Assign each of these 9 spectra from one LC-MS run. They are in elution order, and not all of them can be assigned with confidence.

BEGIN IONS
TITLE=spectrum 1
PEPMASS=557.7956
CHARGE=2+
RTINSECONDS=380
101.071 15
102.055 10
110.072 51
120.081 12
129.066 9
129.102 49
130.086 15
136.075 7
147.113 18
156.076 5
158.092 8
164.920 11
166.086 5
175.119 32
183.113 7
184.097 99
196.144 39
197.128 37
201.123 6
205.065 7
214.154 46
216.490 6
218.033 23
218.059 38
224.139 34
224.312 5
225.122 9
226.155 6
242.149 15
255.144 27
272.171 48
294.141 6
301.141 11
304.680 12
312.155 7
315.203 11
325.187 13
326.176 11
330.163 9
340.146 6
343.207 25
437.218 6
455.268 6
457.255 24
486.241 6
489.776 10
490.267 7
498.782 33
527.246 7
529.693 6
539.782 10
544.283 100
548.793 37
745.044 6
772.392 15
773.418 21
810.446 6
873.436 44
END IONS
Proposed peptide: QLTK[Succinyl]SNAPR (confidence 99%)
Calculated mass: 1113.5778 Da
Precursor mass error: -1.1 ppm
Precursor neutral mass: 1113.577 Da
Annotated peaks:
m/z 544.283: y5
m/z 272.171: y2
m/z 214.154: a2
m/z 873.436: y7
m/z 548.793: precursor-H2O^2+
m/z 224.139: b2-H2O
m/z 175.119: y1
m/z 255.144: y2-NH3
m/z 343.207: y3
m/z 457.255: y4
m/z 772.392: b6
m/z 242.149: b2
m/z 101.071: a1
m/z 325.187: b3-H2O
m/z 326.176: b3-NH3
m/z 315.203: a3
m/z 225.122: b2-NH3
m/z 330.163: internal TK[Succinyl]
m/z 158.092: y1-NH3
m/z 312.155: internal TK[Succinyl]-H2O
m/z 437.218: y7^2+

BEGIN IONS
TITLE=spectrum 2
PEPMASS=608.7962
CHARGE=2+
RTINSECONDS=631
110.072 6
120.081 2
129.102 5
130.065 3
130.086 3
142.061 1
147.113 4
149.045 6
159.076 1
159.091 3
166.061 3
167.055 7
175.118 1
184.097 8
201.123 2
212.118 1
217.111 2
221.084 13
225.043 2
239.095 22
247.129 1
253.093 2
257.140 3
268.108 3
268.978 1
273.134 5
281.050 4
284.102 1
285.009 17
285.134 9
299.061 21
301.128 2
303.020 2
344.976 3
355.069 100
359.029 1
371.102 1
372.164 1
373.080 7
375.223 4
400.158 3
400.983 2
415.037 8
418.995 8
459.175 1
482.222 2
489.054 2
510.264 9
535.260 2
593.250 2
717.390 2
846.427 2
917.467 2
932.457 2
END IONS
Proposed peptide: FHDIDDVK[Succinyl]K (confidence 90%)
Calculated mass: 1215.5772 Da
Precursor mass error: +0.6 ppm
Precursor neutral mass: 1215.578 Da
Annotated peaks:
m/z 285.134: b2
m/z 110.072: imm H
m/z 129.102: y1-H2O
m/z 375.223: y2
m/z 147.113: y1
m/z 257.140: a2
m/z 400.158: b3
m/z 130.086: y1-NH3
m/z 535.260: y8^2+
m/z 120.081: imm F
m/z 932.457: y7
m/z 372.164: a3

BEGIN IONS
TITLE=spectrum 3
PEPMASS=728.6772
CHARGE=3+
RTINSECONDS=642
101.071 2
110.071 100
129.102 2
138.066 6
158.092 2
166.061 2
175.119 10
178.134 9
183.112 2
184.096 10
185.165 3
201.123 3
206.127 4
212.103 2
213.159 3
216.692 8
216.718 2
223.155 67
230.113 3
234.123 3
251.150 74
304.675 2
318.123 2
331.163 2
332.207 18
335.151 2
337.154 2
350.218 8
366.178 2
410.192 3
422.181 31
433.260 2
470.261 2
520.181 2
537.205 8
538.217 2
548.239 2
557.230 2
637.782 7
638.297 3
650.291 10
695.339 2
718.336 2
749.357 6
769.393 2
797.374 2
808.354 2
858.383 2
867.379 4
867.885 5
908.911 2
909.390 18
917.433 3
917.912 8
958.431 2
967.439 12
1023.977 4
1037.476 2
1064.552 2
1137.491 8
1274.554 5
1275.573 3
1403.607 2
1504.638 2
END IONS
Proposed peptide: HLVTTQTEHK[Succinyl]C[Carbamidomethyl]VLDSC[Carbamidomethyl]R (confidence 99%)
Calculated mass: 2183.0099 Da
Precursor mass error: -0.1 ppm
Precursor neutral mass: 2183.010 Da
Annotated peaks:
m/z 110.071: imm H
m/z 251.150: b2
m/z 223.155: a2
m/z 422.181: y3
m/z 332.207: b3-H2O
m/z 909.390: y7
m/z 967.439: y15^2+
m/z 175.119: y1
m/z 650.291: y5
m/z 537.205: y4
m/z 350.218: b3
m/z 917.912: y14^2+
m/z 1137.491: y8
m/z 637.782: y9^2+
m/z 749.357: y6
m/z 1274.554: y9
m/z 867.885: y13^2+ isotope
m/z 1023.977: y16^2+
m/z 867.379: y13^2+
m/z 201.123: internal VT
m/z 185.165: internal LV-CO
m/z 230.113: internal TQ
m/z 213.159: internal LV
m/z 366.178: y6-H2O^2+
m/z 958.431: y15-H2O^2+
m/z 808.354: y12-NH3^2+
m/z 318.123: y2-NH3
m/z 1504.638: y11
m/z 212.103: internal TQ-H2O
m/z 718.336: b11^2+
m/z 1403.607: y10
m/z 433.260: b4-H2O
m/z 908.911: y14-H2O^2+
m/z 335.151: y2
m/z 520.181: y4-NH3
m/z 858.383: y13-H2O^2+
m/z 158.092: y1-NH3
m/z 101.071: imm Q
m/z 183.112: internal VT-H2O

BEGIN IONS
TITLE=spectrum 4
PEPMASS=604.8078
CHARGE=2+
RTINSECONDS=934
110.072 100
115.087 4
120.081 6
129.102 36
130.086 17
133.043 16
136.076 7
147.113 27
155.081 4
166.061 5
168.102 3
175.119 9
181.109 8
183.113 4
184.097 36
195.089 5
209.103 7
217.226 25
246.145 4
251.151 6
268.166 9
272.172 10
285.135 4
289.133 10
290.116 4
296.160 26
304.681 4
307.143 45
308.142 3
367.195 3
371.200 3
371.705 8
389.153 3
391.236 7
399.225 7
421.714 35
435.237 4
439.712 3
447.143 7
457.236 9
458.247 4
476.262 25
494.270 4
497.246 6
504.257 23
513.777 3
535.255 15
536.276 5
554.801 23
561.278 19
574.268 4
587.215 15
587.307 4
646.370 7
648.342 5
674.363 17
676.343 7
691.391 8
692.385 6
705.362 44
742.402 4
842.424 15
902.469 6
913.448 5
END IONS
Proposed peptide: [Gln->pyro-Glu]-QALAHGLK[Succinyl]C[Carbamidomethyl]K (confidence 99%)
Calculated mass: 1207.6019 Da
Precursor mass error: -0.7 ppm
Precursor neutral mass: 1207.601 Da
Annotated peaks:
m/z 110.072: imm H
m/z 307.143: y2
m/z 705.362: y5
m/z 129.102: y1-H2O
m/z 421.714: y6^2+
m/z 147.113: y1
m/z 296.160: b3
m/z 476.262: a5
m/z 504.257: b5
m/z 561.278: b6
m/z 130.086: y1-NH3
m/z 674.363: b7
m/z 133.043: imm C(cam)
m/z 842.424: y6
m/z 535.255: y3
m/z 289.133: y2-H2O
m/z 268.166: a3
m/z 457.236: y7^2+
m/z 181.109: internal AH-CO
m/z 399.225: internal GLK[Succinyl]
m/z 209.103: internal AH
m/z 646.370: a7
m/z 902.469: b8
m/z 913.448: y7
m/z 648.342: y4
m/z 195.089: internal HG
m/z 290.116: y2-NH3
m/z 155.081: a2
m/z 513.777: y8^2+
m/z 367.195: b4

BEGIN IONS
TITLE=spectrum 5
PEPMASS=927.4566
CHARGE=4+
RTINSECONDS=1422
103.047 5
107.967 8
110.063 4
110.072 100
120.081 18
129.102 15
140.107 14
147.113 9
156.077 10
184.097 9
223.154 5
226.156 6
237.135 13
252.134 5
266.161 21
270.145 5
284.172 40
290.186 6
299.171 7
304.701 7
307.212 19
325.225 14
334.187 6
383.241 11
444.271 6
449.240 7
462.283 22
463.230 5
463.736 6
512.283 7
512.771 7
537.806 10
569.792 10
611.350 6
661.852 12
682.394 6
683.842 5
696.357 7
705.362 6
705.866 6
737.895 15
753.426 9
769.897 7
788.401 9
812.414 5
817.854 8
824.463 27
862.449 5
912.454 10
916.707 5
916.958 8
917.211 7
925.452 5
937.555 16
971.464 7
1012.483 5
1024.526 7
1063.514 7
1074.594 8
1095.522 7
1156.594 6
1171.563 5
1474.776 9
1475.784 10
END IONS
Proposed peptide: KPVHPNDHVNK[Succinyl]SQSSNDTFPTAMHIAAAVEVHK (confidence 99%)
Calculated mass: 3705.7958 Da
Precursor mass error: +0.4 ppm
Precursor neutral mass: 3705.797 Da
Annotated peaks:
m/z 110.072: imm H
m/z 284.172: y2
m/z 824.463: y8
m/z 462.283: b4
m/z 266.161: y2-H2O
m/z 307.212: b3-H2O
m/z 120.081: imm F
m/z 937.555: y9
m/z 129.102: y1-H2O
m/z 737.895: y14^2+
m/z 325.225: b3
m/z 237.135: internal VH
m/z 383.241: y3
m/z 537.806: y10^2+
m/z 1475.784: y14 isotope
m/z 569.792: b10^2+
m/z 753.426: y7
m/z 1474.776: y14
m/z 147.113: y1
m/z 788.401: b7
m/z 1074.594: y10
m/z 1063.514: y20^2+
m/z 512.771: b9^2+
m/z 1024.526: b9
m/z 512.283: y4
m/z 334.187: internal PVH
m/z 682.394: y6
m/z 444.271: b4-H2O
m/z 611.350: y5
m/z 226.156: b2
m/z 252.134: internal PTA-H2O
m/z 683.842: b11^2+
m/z 925.452: b8
m/z 270.145: internal PTA
m/z 463.230: b8^2+

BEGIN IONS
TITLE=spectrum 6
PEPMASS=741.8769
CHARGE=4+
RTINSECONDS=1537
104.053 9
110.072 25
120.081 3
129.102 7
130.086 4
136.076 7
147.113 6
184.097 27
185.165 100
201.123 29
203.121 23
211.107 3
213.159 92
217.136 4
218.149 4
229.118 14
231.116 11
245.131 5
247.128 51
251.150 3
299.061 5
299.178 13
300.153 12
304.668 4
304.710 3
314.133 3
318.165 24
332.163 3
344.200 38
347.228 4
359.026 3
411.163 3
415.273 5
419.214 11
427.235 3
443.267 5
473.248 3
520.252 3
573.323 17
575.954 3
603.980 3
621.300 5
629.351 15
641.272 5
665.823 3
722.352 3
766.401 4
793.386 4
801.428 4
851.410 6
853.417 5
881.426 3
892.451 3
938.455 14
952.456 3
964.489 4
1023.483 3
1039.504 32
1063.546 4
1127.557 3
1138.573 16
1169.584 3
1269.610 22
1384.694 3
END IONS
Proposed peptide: DLALHQTGHNSGVIHSGIYYK[Succinyl]PESLK (confidence 90%)
Calculated mass: 2963.4777 Da
Precursor mass error: +0.3 ppm
Precursor neutral mass: 2963.478 Da
Annotated peaks:
m/z 201.123: a2
m/z 110.072: imm H
m/z 573.323: y5
m/z 229.118: b2
m/z 300.153: b3
m/z 136.076: imm Y
m/z 129.102: y1-H2O
m/z 851.410: y22^3+
m/z 147.113: y1
m/z 130.086: y1-NH3
m/z 801.428: y6
m/z 964.489: y7
m/z 347.228: y3
m/z 211.107: b2-H2O
m/z 1127.557: y8
m/z 665.823: b13^2+
m/z 1384.694: y11

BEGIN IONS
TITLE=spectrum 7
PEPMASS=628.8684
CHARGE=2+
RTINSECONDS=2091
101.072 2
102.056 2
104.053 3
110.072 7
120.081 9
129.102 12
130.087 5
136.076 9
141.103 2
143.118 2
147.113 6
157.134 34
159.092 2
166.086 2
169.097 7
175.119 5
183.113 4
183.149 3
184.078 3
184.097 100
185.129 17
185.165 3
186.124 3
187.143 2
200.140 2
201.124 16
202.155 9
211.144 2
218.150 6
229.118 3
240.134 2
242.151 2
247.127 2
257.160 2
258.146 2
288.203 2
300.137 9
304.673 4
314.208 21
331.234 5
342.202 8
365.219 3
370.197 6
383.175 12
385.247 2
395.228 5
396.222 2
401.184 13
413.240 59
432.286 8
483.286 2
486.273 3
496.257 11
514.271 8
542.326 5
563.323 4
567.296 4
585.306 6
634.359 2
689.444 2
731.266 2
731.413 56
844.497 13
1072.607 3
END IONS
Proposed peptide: ALK[Succinyl]IPAMTIAK (confidence 99%)
Calculated mass: 1255.7210 Da
Precursor mass error: +1.0 ppm
Precursor neutral mass: 1255.722 Da
Annotated peaks:
m/z 413.240: b3
m/z 731.413: y7
m/z 157.134: a2
m/z 314.208: y3-NH3
m/z 185.129: b2
m/z 201.124: y2-NH3
m/z 844.497: y8
m/z 401.184: internal PAMT
m/z 129.102: y1-H2O
m/z 300.137: internal PAM
m/z 342.202: internal LK[Succinyl]
m/z 432.286: y4
m/z 514.271: internal PAMTI
m/z 169.097: internal PA
m/z 147.113: y1
m/z 218.150: y2
m/z 585.306: internal PAMTIA
m/z 331.234: y3
m/z 395.228: b3-H2O
m/z 130.087: y1-NH3
m/z 563.323: y5
m/z 183.149: internal IP-CO
m/z 1072.607: y9
m/z 104.053: imm M
m/z 141.103: internal PA-CO
m/z 634.359: y6
m/z 211.144: internal IP
m/z 385.247: a3
m/z 200.140: y2-H2O

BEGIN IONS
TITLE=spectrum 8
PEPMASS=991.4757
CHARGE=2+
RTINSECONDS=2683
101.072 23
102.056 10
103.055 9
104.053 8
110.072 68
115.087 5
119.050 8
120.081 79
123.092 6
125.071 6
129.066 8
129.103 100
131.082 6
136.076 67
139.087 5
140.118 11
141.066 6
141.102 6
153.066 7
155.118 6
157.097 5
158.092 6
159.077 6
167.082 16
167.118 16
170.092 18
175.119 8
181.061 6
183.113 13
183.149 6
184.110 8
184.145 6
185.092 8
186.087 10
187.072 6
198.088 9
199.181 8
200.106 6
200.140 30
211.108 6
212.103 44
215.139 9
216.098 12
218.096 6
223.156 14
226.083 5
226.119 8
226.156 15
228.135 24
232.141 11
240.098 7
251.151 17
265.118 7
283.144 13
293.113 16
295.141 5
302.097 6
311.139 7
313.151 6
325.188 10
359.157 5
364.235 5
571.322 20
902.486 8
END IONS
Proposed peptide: DEGANAFFK[Succinyl]GAWSNVLR (confidence 60%)
Precursor neutral mass: 1980.937 Da
Annotated peaks:
m/z 120.081: imm F
m/z 571.322: y5-NH3
m/z 102.056: imm E
m/z 175.119: y1
m/z 902.486: y8
m/z 302.097: b3
m/z 158.092: y1-NH3

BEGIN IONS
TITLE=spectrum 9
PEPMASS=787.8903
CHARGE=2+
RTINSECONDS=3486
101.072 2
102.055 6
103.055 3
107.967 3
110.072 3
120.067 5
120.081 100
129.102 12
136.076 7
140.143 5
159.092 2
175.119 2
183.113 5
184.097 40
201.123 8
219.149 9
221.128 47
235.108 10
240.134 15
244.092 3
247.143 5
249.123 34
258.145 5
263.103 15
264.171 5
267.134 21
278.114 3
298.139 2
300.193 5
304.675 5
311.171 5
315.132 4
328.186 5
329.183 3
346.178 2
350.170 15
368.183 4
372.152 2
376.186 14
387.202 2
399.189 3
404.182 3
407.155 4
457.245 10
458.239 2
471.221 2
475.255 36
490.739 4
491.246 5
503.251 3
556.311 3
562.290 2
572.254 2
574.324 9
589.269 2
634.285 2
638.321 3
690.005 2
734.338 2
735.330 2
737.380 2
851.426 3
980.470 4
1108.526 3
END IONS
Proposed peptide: VFK[Succinyl]VYNEAGVTFT (confidence 99%)
Calculated mass: 1573.7664 Da
Precursor mass error: -0.2 ppm
Precursor neutral mass: 1573.766 Da
Annotated peaks:
m/z 120.081: imm F
m/z 475.255: b3
m/z 249.123: y2-H2O
m/z 267.134: y2
m/z 350.170: y3-H2O
m/z 240.134: internal GVT-H2O
m/z 376.186: internal FK[Succinyl]
m/z 457.245: b3-H2O
m/z 219.149: a2
m/z 574.324: b4
m/z 201.123: internal VT
m/z 136.076: imm Y
m/z 102.055: y1-H2O
m/z 247.143: b2
m/z 183.113: internal VT-H2O
m/z 258.145: internal GVT
m/z 328.186: internal K[Succinyl]V
m/z 120.067: y1
m/z 300.193: internal K[Succinyl]V-CO
m/z 491.246: internal K[Succinyl]VY
m/z 407.155: internal YNE
m/z 980.470: b7
m/z 490.739: b7^2+
m/z 315.132: internal NEA
m/z 368.183: y3
m/z 244.092: internal NE
m/z 1108.526: b9
m/z 329.183: internal AGVT
m/z 556.311: b4-H2O
m/z 278.114: internal YN
m/z 638.321: internal FK[Succinyl]VY
m/z 851.426: b6
m/z 372.152: internal NEAG
m/z 737.380: b5

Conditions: Biological source: Mus musculus. The study asks how lysine succinylation of brain proteins changes after intracerebral hemorrhage in mice. Hemorrhage was induced by collagenase injection into the left striatum, with saline-injected sham controls. Brain tissue was taken 3 days later for label-free quantitative succinylproteomics, with three biological replicates per group. The sample: strain: C57BL/6; material: brain tissue; treatment: sham (saline injection); time: 3 days after surgery; extract: succinyllysine-enriched peptides. Protease: trypsin. Mass spectrometer: Q Exactive HF. Fragmentation method: HCD.